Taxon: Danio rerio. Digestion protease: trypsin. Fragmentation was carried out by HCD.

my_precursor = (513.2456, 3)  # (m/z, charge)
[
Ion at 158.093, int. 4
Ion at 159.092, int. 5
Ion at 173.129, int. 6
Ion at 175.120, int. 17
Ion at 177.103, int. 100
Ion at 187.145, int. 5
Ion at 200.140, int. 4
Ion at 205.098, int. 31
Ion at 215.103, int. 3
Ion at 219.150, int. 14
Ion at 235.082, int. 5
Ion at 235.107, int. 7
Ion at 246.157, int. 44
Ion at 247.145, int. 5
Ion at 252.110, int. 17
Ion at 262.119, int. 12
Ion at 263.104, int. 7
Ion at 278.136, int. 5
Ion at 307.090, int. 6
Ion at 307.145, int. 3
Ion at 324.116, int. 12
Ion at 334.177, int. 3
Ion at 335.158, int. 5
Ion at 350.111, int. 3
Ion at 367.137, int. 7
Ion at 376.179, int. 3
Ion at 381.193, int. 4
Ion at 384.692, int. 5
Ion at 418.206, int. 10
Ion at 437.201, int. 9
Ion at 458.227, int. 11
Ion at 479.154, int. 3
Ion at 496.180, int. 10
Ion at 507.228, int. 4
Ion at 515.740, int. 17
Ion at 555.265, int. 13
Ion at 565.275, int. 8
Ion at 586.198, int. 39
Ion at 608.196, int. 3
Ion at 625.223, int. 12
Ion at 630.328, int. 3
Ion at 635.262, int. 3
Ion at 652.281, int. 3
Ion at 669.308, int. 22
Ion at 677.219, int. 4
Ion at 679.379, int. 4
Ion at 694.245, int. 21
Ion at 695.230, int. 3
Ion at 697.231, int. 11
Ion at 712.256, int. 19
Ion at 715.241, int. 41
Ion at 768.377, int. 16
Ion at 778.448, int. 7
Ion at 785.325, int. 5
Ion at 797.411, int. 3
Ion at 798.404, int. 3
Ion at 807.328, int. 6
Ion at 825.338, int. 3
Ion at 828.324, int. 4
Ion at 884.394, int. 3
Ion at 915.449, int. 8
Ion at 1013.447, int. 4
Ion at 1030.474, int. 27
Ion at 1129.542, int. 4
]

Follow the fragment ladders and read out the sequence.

With a charge of 3+, the precursor at m/z 513.2456 amounts to 1536.715 Da as a neutral molecule.

y series, read from the C-terminus, beginning at water plus a proton (19.018):
y1 175.120: +156.102 = R
y2 246.157: +71.037 = A
y4 418.206: +172.049 = a gap (could be D + G, in either order)
y5 555.265: +137.059 = H
y6 669.308: +114.043 = N
y7 768.377: +99.069 = V
y8 915.449: +147.072 = F
y9 1030.474: +115.025 = possibly D
y10 1129.542: +99.068 = V
Taking the last y ion from MH+ leaves 408.18 = a stretch that the mass alone does not identify

Reading from the N-terminal end, the b series starts at a proton (1.007):
b2 205.098: +204.091 = a gap (could be F + G, in either order)
b3 262.119: +57.021 = G

b 262.119 plus y 1129.542 differs from the neutral mass plus two protons by 147.07 = F

That gives [204.091 Da]GFV[115.025 Da]FVNH[172.049 Da]AR; these steps do not settle the rest.

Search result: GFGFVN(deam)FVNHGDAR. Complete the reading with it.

204.091: GF, 204.090 by calculation
115.025: N(deam), 115.027 by calculation
172.049: GD, 172.048 by calculation
The whole peptide comes to 1536.711 Da, against 1536.715 measured.

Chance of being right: 99%
Marked peaks:
y1-NH3 158.093
y1 175.120
a2 177.103
b2 205.098
internal VN(deam) 215.103
internal FV-CO 219.150
internal N(deam)F-CO 235.107
y2 246.157
internal FV 247.145
internal NH 252.110
b3 262.119
internal N(deam)F 263.104
y5^2 278.136
y6^2 335.158
y7-NH3^2 376.179
y7^2 384.692
y4 418.206
y8^2 458.227
y9-NH3^2 507.228
y9^2 515.740
y5 555.265
y10^2 565.275
y6-NH3 652.281
y6 669.308
y7 768.377
y8 915.449
y9-NH3 1013.447
y9 1030.474
y10 1129.542